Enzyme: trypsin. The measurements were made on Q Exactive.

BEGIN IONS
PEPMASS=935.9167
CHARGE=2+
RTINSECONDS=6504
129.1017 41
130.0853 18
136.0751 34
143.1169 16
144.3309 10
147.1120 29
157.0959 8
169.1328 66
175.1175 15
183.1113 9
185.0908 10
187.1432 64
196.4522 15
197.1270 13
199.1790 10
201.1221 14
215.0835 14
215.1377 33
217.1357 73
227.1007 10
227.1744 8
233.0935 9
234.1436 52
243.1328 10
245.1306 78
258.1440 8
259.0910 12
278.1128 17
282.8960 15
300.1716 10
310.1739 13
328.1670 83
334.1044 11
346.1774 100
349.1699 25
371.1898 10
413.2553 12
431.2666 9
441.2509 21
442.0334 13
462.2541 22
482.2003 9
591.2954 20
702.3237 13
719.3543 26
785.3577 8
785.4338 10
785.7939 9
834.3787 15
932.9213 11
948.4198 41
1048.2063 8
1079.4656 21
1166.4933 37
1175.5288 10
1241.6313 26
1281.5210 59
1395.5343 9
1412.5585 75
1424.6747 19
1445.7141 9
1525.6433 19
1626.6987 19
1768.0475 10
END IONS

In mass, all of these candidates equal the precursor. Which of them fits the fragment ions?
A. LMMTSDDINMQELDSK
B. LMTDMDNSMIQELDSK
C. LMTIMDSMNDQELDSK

Choice C (LMTIMDSMNDQELDSK). b and y ions that find a matching peak: 8 for A, 10 for B and 16 for C.

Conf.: confident
Assignments: 346.1774 (b3), 328.1670 (b3-H2O), 245.1306 (b2), 1412.5585 (y12), 217.1357 (a2), 187.1432 (internal-TI-CO), 1281.5210 (y11), 234.1436 (y2), 948.4198 (y8), 129.1017 (y1-H2O), 1166.4933 (y10), 215.1377 (internal-TI), 147.1120 (y1), 719.3543 (y6), 349.1699 (y3), 462.2541 (y4), 441.2509 (b4-H2O), 1079.4656 (y9), 591.2954 (y5), 1525.6433 (y13), 1626.6987 (y14), 130.0853 (y1-NH3), 834.3787 (y7), 215.0835 (internal-MT-H2O), 702.3237 (y6-NH3), 197.1270 (internal-TI-H2O), 334.1044 (internal-MDS), 371.1898 (internal-QEL), 243.1328 (internal-EL), 233.0935 (internal-MT), 1395.5343 (y12-NH3)